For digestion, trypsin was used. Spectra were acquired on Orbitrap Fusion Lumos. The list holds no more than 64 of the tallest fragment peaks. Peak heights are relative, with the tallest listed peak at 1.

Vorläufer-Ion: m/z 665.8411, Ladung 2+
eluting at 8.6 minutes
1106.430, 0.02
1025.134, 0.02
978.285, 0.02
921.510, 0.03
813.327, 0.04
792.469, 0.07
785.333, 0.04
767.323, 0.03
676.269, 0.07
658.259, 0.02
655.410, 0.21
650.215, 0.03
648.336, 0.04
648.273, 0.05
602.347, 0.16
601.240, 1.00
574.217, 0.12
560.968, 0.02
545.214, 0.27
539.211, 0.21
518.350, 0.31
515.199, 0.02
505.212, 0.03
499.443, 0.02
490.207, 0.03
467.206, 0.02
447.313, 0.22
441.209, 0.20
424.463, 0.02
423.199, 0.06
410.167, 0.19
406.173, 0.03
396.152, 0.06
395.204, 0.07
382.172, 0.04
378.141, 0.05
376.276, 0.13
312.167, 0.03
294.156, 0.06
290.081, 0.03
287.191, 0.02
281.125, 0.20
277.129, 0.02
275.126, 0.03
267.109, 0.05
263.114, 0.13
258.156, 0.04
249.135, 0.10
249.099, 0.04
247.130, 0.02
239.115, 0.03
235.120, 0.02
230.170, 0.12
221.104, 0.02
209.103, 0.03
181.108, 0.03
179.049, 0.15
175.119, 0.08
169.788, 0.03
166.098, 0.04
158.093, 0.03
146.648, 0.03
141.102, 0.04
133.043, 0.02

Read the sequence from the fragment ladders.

The precursor has m/z 665.8411 and charge 2+, which gives a neutral mass of 1329.668 Da.

Start at 19.018 (water plus a proton) and follow the y series from the C-terminus:
y1 376.276: +357.258 = K(+229.16)
y2 447.313: +71.037 = A
y3 518.350: +71.037 = A
y4 655.410: +137.060 = H
y5 792.469: +137.059 = H
y6 921.510: +129.041 = E
Final y -> MH+: 409.16 = a gap, left open

b ions in order from the N-terminus, measured from a proton (1.007):
b(n) 281.125: +280.118 = a gap, left open
b(n) 410.167: +129.042 = E
b(n) 539.211: +129.044 = E
b(n) 676.269: +137.058 = H
b(n) 813.327: +137.058 = H
The last b ion falls 499.34 short of MH+ minus water, which corresponds to a gap, left open

Reading, N- to C-terminus: (280.118 Da)EEHHAAK(tmt) (unresolved stretches are given as masses).

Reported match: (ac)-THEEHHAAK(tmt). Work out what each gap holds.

280.118 = (ac)-TH (calculated 280.117)
The whole peptide comes to 1329.663 Da, against 1329.668 measured.

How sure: high
What each peak is:
376.276 y1
447.313 y2
518.350 y3
655.410 y4
792.469 y5
921.510 y6
281.125 b2
410.167 b3
539.211 b4
676.269 b5
813.327 b6
263.114 b2-H2O
658.259 b5-H2O
382.172 a3
648.273 a5
785.333 a6
378.141 internal HEE-H2O
396.152 internal HEE
230.170 cleaved tag